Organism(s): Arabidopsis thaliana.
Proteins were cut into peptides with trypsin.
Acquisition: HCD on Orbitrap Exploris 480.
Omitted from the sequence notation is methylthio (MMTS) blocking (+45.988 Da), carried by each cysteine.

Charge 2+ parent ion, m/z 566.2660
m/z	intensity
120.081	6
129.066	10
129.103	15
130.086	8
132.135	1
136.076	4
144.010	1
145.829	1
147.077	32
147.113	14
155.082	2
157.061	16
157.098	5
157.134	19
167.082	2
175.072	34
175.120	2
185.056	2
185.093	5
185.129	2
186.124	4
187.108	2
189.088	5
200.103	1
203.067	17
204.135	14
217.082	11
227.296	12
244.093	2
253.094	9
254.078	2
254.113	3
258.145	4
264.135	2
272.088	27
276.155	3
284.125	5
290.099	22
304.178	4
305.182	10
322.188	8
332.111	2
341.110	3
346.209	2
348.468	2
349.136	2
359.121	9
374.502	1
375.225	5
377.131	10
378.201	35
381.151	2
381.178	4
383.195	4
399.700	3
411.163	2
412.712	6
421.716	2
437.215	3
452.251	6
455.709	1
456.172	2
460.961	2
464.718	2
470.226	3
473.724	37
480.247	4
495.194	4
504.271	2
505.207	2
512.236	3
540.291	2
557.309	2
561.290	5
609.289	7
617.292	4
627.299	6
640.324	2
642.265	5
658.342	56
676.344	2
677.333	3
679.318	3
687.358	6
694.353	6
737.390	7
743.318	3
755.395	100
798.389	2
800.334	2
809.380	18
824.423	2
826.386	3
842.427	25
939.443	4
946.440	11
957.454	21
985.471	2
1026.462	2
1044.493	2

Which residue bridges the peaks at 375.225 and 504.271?
Measured gap 129.046 versus residue mass 129.043: a match to glutamate (E).

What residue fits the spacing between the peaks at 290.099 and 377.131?
The gap amounts to 87.032; the matching residue is serine (S) at residue mass 87.032.

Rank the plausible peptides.
SSDSPPGEVEK
Estimated confidence: 0.90

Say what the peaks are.
y1	147.113
y2	276.155
y3	375.225
y4	504.271
y5	561.290
y6	658.342
y7	755.395
y7^2	378.201
y8	842.427
y8^2	421.716
y9	957.454
y10	1044.493
b2	175.072
b3	290.099
b4	377.131
y1-H2O	129.103
y1-NH3	130.086
y2-H2O	258.145
y7-H2O	737.390
y8-H2O	824.423
y8-H2O^2	412.712
y9-H2O	939.443
y9-H2O^2	470.226
b2-H2O	157.061
b3-H2O	272.088
b4-H2O	359.121
b5-H2O	456.172
a2	147.077
a4	349.136
int. PG	155.082
int. SP-CO	157.098
int. SP-H2O	167.082
int. SD-H2O	185.056
int. SP	185.093
int. SD	203.067
int. PGE	284.125
int. PPGE	381.178
int. PGEV	383.195
int. PPGEV	480.247
int. PGEVE	512.236
int. PPGEVE	609.289

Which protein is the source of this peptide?
Uncharacterized protein (At2g31130, A0A5S9X2S9), residues 226 to 236 (other genes whose proteins hold it: 2).

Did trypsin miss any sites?
None present.